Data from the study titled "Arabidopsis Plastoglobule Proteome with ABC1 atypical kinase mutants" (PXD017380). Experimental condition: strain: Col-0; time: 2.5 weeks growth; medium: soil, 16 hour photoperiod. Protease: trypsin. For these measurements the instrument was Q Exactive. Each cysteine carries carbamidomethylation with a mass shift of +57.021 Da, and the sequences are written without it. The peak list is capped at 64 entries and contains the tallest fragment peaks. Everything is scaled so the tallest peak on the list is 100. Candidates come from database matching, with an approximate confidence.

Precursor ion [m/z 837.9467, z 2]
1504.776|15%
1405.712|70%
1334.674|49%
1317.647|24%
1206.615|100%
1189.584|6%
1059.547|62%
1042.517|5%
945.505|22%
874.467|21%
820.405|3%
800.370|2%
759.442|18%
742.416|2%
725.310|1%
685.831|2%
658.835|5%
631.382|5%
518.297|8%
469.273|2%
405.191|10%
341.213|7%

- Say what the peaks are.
  y4	518.297
y5	631.382
y6	759.442
y7	874.467
y8	945.505
y9	1059.547
y10	1206.615
y11	1334.674
y12	1405.712
y13	1504.776
b5	469.273
y6-17	742.416
y9-17	1042.517
y10-17	1189.584
y11-17	1317.647
y11-18(2+)	658.835

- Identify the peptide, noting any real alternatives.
  AVVAQFNADQLLTER
Probability correct: 99%

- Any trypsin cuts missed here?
  No missed cleavages.